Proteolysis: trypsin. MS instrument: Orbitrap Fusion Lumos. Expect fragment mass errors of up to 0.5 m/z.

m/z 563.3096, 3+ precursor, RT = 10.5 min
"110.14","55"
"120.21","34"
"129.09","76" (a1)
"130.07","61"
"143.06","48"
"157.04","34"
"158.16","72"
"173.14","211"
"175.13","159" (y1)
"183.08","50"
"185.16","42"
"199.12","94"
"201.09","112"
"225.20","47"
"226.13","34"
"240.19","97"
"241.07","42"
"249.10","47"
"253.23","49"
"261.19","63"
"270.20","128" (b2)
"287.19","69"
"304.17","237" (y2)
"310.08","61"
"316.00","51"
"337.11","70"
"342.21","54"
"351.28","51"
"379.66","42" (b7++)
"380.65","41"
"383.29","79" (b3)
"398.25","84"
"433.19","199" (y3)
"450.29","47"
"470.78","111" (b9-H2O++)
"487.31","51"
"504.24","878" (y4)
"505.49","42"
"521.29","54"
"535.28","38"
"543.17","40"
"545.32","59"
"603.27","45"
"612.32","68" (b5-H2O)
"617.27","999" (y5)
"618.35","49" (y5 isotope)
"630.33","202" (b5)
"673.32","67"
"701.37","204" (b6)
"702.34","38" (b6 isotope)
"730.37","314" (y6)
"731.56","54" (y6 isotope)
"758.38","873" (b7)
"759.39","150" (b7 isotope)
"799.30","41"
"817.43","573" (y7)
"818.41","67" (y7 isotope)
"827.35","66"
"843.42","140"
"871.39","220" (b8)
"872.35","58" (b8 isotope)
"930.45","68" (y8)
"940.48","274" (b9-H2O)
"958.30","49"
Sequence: RIIC[Carbamidomethyl]SAGLSLLAEER
Reliability: 0.99
PTMs: carbamidomethylation on C4
Formula: C71H126N22O23S
Calculated monoisotopic mass: 1686.9087 Da
Mass error: -1.0 ppm
Backbone bonds with an ion: 12 of 14
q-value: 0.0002
Measured neutral mass: 1686.907 Da